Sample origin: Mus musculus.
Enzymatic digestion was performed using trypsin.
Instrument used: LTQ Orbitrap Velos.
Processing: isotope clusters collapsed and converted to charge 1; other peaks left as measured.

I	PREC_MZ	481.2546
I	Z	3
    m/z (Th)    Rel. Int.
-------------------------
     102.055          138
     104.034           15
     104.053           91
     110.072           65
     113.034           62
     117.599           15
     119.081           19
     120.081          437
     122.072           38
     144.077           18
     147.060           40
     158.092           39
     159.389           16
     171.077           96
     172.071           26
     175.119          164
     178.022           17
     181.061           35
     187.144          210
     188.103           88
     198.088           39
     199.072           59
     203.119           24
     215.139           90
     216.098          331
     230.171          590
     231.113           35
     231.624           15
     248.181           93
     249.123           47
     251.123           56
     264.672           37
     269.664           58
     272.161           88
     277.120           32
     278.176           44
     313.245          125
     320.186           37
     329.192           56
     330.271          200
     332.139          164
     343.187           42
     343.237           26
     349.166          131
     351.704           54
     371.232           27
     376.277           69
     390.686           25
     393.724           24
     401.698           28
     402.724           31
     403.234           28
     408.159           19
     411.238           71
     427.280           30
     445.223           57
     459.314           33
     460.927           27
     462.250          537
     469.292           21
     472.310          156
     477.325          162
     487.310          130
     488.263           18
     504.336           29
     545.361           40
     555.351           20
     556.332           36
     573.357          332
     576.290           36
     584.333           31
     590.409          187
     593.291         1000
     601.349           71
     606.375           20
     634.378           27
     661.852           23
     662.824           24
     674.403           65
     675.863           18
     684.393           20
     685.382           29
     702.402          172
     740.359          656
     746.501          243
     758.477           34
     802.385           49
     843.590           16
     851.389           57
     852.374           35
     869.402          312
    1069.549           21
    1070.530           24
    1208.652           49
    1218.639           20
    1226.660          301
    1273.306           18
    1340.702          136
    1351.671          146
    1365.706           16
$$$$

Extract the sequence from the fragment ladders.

For precursor m/z 481.2546 and charge 3+: neutral mass 1440.742 Da.

Starting from water plus a proton (19.018), the y series reads from the C-terminus:
y1 175.119: +156.101 = R
y2 349.166: +174.047 = C(+71.04)
y3 462.250: +113.084 = L/I
y4 593.291: +131.041 = M
y5 740.359: +147.068 = F
y6 869.402: +129.043 = E
y7 1226.660: +357.258 = K(+229.16)
y8 1340.702: +114.042 = N
From the final y ion to the whole peptide (MH+): 101.05 = T

In the b series, reading runs from the N-terminus and begins at a proton (1.007):
b2 216.098: +215.091 = a mass that would fit N + T, or Q + S
b3 573.357: +357.259 = K(+229.16)
b4 702.402: +129.045 = E

matched_peptide = TNK(tmt)EFMLC(pam)R; calculated_mass = 1440.742 Da. Note that the steps do not separate L from I.

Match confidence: high, 99%
Ion assignments: 102.055 Imm-E, 104.053 Imm-M, 120.081 Imm-F, 158.092 y(1)-NH3+, 175.119 y(1)+, 188.103 a(2)+, 198.088 b(2)-H2O+, 199.072 b(2)-NH3+, 216.098 b(2)+, 230.171 whole tag, 249.123 internal-EF-CO, 277.120 internal-EF, 278.176 b(3)-H2O++, 332.139 y(2)-NH3+, 343.187 b(4)-NH3++, 349.166 y(2)+, 351.704 b(4)++, 408.159 internal-EFM, 445.223 y(3)-NH3+, 459.314 internal-K(tmt)E-CO, 462.250 y(3)+, 472.310 internal-NK(tmt), 487.310 internal-K(tmt)E, 545.361 a(3)+, 555.351 b(3)-H2O+, 556.332 b(3)-NH3+, 573.357 b(3)+, 593.291 y(4)+, 601.349 internal-NK(tmt)E, 634.378 internal-K(tmt)EF, 661.852 y(8)-H2O++, 674.403 a(4)+, 684.393 b(4)-H2O+, 702.402 b(4)+, 740.359 y(5)+, 851.389 y(6)-H2O+, 852.374 y(6)-NH3+, 869.402 y(6)+, 1208.652 y(7)-H2O+, 1226.660 y(7)+, 1340.702 y(8)+